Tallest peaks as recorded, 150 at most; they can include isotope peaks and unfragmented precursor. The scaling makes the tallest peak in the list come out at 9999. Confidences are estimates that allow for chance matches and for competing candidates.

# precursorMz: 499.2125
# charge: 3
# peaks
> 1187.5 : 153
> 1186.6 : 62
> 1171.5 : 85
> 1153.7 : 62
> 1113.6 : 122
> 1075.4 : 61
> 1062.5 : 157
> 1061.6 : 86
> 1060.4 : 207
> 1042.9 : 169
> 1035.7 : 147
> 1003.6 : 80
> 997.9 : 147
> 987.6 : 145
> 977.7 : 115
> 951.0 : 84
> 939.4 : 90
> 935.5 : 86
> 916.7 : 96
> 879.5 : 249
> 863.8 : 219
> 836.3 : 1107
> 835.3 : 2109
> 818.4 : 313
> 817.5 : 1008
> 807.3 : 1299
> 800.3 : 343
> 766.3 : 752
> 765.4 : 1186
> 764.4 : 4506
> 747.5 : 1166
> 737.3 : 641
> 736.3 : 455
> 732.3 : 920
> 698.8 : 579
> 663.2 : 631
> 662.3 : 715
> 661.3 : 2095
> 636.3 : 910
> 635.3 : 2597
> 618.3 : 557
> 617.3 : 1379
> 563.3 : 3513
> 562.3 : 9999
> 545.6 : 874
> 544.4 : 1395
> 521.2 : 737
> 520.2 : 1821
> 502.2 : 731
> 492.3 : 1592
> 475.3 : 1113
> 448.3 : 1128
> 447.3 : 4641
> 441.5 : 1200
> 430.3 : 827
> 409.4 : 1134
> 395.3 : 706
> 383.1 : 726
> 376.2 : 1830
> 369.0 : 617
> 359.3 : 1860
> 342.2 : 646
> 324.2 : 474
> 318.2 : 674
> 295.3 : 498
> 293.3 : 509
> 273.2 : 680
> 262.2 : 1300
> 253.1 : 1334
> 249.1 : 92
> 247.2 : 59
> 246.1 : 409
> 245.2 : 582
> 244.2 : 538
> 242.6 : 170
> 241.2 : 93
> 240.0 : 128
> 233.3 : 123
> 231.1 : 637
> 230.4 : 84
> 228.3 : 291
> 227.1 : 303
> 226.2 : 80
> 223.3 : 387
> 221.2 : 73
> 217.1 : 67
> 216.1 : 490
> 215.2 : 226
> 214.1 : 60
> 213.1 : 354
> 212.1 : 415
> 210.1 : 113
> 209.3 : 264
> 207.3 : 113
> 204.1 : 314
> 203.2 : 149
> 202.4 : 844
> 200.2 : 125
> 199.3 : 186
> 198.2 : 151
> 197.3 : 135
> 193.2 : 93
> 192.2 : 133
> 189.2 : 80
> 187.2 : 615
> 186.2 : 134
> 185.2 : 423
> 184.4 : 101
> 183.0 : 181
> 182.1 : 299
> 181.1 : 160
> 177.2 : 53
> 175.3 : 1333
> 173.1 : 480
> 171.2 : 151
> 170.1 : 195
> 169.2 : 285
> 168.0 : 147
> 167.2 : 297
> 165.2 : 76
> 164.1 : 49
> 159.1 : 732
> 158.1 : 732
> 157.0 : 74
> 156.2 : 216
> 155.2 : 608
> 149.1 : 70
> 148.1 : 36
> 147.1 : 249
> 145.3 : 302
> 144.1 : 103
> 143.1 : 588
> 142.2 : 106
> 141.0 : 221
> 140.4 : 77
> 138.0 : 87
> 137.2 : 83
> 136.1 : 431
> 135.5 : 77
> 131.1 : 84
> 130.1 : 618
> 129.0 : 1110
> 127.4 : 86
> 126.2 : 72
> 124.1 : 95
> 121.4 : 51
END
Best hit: no reliable match

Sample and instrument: Source organism: Homo sapiens. Conditions of this sample: strain: U2OS; material: whole cell extract; treatment: paclitaxel (mitotic arrest); dose: 1 µg/ml; time: 18 h; extract: anti-GFP affinity purification, on-bead digest. The protein sample was treated with trypsin for digestion. Acquisition instrument: Orbitrap Fusion. The fragment scans are low resolution (about ±0.5 m/z).